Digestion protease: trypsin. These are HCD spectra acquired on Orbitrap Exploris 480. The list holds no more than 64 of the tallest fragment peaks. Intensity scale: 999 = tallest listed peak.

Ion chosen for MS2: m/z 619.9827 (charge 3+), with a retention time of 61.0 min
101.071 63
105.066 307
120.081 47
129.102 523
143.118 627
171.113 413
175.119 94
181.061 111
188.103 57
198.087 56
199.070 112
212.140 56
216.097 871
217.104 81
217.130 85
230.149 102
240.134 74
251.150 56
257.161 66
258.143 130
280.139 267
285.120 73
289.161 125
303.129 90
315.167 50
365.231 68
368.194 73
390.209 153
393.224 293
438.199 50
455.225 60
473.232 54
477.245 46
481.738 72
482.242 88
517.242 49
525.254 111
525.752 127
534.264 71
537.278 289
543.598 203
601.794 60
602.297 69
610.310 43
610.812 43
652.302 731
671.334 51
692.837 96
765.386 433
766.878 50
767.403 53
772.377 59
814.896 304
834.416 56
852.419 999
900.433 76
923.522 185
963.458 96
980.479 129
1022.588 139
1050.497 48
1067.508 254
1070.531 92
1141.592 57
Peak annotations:
y1 +R: 175.119
y4 +MLD: 534.264
y5 +H: 671.334
y6 +T: 772.377
y7 +Q: 900.433
y9 +GI: 1070.531
y10 +A: 1141.592
y12^2+ +NE: 692.837
y14^2+ +PF: 814.896
y14^3+: 543.598
b2 +TK: 230.149
y4-17: 517.242
b2-18: 212.140
immonium Q: 101.071
immonium F: 120.081
Best hit: TKPFNEAGIQTHMLDR - 90%
Chemical formula: C80H128N24O25S; Error: +3.2 ppm; Share of listed intensity explained: 14%; Bond coverage: 9 of 15; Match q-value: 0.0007; Termini: one end was not made by the enzyme